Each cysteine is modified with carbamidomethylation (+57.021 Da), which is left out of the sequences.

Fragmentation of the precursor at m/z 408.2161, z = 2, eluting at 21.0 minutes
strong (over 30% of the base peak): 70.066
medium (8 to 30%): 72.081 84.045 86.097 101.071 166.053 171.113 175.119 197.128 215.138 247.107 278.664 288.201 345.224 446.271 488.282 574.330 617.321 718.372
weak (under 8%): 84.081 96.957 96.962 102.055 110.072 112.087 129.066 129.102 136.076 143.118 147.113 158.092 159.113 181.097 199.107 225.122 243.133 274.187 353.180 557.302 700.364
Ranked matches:
1) PTEAELR	98%
Modifications: none
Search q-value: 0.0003
From protein: Calmodulin-like protein 3 (CALML3, P27482)
Taxon: Homo sapiens
Order not fixed by the main ion series: A4-E5
Peaks accounted for: y1 +R at 175.119, y2 +L at 288.201, y4 +AE at 488.282, y5 +E at 617.321, y6 +T at 718.372, b2 +PT at 199.107, y1-NH3 at 158.092, y6-H2O at 700.364, b2-H2O at 181.097, a2 at 171.113, internal EL-CO at 215.138, internal EL-H2O at 225.122, internal EL at 243.133, imm P at 70.066, imm E-H2O at 84.045, imm L/I at 86.097, imm E at 102.055, imm R-NH3 at 112.087

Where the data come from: Sample from Homo sapiens. Protease for the digest: trypsin. The mass spectrometer used was Q Exactive, with HCD as the fragmentation method.